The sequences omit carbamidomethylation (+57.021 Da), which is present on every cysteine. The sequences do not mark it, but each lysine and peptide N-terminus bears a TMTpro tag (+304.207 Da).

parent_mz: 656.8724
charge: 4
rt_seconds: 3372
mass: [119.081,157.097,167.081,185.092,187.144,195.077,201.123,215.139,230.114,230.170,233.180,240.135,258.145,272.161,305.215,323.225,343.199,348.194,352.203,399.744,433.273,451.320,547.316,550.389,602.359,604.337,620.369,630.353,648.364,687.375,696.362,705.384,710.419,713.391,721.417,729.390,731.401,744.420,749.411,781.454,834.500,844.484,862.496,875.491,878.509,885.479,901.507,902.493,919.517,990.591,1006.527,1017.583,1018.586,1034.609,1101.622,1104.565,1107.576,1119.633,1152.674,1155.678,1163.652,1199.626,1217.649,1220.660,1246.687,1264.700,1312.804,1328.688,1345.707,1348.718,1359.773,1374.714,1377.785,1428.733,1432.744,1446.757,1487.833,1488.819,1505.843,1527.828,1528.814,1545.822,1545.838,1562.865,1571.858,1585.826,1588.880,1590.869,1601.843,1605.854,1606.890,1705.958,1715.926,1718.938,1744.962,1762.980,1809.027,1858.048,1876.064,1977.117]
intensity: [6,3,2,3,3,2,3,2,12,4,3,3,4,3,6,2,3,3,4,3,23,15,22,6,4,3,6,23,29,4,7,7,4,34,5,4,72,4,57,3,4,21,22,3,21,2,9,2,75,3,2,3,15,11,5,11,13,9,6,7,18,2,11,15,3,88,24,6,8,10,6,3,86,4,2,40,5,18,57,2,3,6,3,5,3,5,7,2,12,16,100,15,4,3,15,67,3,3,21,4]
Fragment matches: 157.10 is internal GV | 187.14 is internal TL-CO | 201.12 is internal VT | 215.14 is internal TL | 230.11 is internal TQ | 240.14 is internal GVT-H2O | 258.15 is internal GVT | 272.16 is internal TLG | 305.22 is whole tag | 343.20 is internal TQL | 433.27 is b1 | 451.32 is y1 | 547.32 is b2 | 550.39 is y2 | 620.37 is a3 | 630.35 is b3-H2O | 648.36 is b3 | 710.42 is y3 | 721.42 is a4 | 731.40 is y17³⁺ | 744.42 is y10-H2O²⁺ | 749.41 is b4 | 781.45 is y4 | 834.50 is a5 | 844.48 is b5-H2O | 862.50 is b5 | 875.49 is parent³⁺ | 878.51 is y5 | 901.51 is b6-H2O | 902.49 is b6-NH3 | 919.52 is b6 | 990.59 is a7 | 1017.58 is y6-NH3 | 1018.59 is b7 | 1034.61 is y6 | 1101.62 is b8-H2O | 1119.63 is b8 | 1163.65 is y7 | 1246.69 is y8-H2O | 1264.70 is y8 | 1359.77 is y9-H2O | 1377.79 is y9 | 1487.83 is y10-H2O | 1488.82 is y10-NH3 | 1505.84 is y10 | 1562.87 is a12 | 1588.88 is y11-H2O | 1590.87 is b12 | 1606.89 is y11 | 1705.96 is y12 | 1744.96 is y13-H2O | 1762.98 is y13 | 1858.05 is y14-H2O | 1876.06 is y14 | 1977.12 is y15
Interpretation: QNTTLGVTQLTERPACVK
Confidence in the match: very strong
Modifications: only the fixed ones
Elemental formula: C100[13C]14H196N28[15N]4O35S
Matched intensity: 76%
Bond coverage: 17 of 17
Residues whose order the peaks leave open: none

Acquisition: Taxonomy: Rattus norvegicus. Conditions of this sample: material: hippocampus; time: aged (70 weeks old at start); tmt mix: ethanol gavage and water gavage rats; fraction: 7. Enzymatic digestion was performed using trypsin. For these measurements the instrument was Q Exactive HF.